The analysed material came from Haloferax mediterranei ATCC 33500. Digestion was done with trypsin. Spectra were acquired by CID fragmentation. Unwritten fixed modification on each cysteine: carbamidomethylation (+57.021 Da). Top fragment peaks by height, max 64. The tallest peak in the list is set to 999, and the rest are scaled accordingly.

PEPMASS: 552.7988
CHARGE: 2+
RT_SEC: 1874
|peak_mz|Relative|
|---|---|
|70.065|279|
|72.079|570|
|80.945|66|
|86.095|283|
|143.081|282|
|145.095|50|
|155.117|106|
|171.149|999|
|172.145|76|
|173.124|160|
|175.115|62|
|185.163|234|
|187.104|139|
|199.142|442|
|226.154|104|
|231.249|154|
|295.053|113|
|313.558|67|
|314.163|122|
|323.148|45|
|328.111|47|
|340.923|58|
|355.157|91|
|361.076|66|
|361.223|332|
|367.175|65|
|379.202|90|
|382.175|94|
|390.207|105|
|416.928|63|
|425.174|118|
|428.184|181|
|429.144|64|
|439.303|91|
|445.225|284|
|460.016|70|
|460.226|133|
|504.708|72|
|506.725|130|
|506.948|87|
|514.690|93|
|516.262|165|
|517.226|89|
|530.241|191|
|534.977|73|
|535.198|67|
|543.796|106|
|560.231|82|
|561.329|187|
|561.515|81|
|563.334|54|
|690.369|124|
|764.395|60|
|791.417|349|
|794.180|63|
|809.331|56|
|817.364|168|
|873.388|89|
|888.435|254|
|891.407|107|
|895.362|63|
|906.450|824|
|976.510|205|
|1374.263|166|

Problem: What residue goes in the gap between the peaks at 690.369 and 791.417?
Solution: Gap of 101.048 observed, consistent with residue mass 101.048 for threonine (T).

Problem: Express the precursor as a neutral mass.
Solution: Evaluating 2 × (m/z − 1.00728) gives 1103.583 Da.

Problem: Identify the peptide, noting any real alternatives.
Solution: VVDTETVSVR, 99%

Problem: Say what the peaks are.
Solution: 171.149: a(2), 906.450: y(8), 72.079: Imm-V, 199.142: b(2), 791.417: y(7), 888.435: y(8)-H2O, 561.329: y(5), 187.104: internal VS, 690.369: y(6), 175.115: y(1)

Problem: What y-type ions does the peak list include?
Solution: y1, y5, y6, y7 and y8.

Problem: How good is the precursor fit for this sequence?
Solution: The error is +0.7 ppm relative to the theoretical m/z of 552.7984.